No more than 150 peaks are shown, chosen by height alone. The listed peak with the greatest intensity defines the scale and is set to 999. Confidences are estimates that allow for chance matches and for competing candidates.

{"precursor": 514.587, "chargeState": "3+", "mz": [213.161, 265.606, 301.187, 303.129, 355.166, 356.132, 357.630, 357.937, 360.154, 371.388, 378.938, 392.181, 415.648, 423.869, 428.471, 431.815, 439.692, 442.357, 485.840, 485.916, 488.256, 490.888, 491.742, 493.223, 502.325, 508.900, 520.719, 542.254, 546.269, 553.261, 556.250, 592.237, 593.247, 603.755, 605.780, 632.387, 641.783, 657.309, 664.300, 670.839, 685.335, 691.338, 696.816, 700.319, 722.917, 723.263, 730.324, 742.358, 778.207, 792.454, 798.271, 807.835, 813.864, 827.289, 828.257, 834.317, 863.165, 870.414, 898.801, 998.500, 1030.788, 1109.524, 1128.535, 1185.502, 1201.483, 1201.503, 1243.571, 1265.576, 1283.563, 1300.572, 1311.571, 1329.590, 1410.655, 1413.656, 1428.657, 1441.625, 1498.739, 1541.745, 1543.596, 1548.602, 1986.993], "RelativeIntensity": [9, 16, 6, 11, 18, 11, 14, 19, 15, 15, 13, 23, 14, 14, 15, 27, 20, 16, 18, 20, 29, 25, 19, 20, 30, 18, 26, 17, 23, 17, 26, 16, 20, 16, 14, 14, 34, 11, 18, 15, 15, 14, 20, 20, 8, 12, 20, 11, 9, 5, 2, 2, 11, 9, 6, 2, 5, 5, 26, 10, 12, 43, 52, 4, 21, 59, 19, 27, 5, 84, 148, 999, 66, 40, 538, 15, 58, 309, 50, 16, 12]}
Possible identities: none found
Observed mass: 1540.739 Da

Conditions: The sample derives from Homo sapiens. Experimental condition: strain: Caco-2; material: cells. The sample was digested using trypsin. Analysis was carried out on Q Exactive. Fragment peaks have been charge-reduced to 1+ wherever their charge could be determined.